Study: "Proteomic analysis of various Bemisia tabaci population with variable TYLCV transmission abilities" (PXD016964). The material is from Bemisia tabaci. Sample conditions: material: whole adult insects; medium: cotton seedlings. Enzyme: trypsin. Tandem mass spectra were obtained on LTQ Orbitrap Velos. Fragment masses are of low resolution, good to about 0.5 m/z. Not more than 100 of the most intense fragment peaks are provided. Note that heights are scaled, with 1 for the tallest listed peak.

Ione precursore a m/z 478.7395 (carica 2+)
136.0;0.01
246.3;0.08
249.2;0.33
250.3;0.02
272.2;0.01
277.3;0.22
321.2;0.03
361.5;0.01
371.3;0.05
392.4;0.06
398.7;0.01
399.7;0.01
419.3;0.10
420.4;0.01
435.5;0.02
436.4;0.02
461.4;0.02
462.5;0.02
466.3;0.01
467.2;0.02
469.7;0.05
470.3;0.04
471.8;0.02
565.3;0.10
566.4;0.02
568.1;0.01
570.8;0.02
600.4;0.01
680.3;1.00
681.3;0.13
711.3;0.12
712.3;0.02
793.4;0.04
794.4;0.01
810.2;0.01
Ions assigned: 680.3 y6+ | 249.2 a2+ | 277.3 b2+ | 681.3 y6+ iso1 | 711.3 b6+ | 565.3 y5+ | 246.3 y2+ | 392.4 b3+ | 469.7 precursor-H2O++ | 793.4 y7+ | 712.3 b6+ iso1 | 566.4 y5+ iso1 | 794.4 y7+ iso1
Leading candidate: YLDGFDVK (99%)
Calculated mass: 955.4651 Da
Precursor mass error: -0.7 ppm
Matched intensity: 81%
Cleavages seen: 4 of 7
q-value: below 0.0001
From protein: Acidic leucine-rich nuclear phosphoprotein 32 family member A (BEMITA_LOCUS7845, A0A9P0ACN9)
Organism: Bemisia tabaci
Measured neutral mass: 955.464 Da
Order taken from the database: G4-D6, V7-K8